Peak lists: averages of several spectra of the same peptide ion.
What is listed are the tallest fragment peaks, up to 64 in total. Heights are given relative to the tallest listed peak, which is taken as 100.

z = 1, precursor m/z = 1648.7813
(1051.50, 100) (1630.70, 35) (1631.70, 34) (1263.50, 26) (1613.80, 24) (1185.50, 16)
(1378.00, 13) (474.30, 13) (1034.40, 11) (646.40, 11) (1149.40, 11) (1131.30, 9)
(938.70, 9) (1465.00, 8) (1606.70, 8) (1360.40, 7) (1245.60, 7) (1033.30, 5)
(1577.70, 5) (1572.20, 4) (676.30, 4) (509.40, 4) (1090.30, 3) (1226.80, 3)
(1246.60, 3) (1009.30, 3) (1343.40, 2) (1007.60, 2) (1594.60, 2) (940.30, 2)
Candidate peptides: {"ALSNPDLYEGDGELR": "99%"}
Formula: C70H109N19O27; Explained intensity: 54%; Cleavages seen: 6 of 14; Order not fixed by the main ion series: L2-N4, P5-D6, Y8-E9, G10-D11, G12-R15
Identified fragments:
m/z 474.30: y4
m/z 646.40: y6
m/z 938.70: y8
m/z 1034.40: y9-NH3
m/z 1051.50: y9
m/z 1263.50: y11
m/z 1577.70: y14
m/z 1630.70: prec-H2O

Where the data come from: organism=Escherichia coli. Fragmentation: CID. Fragment tolerance: 0.5 m/z.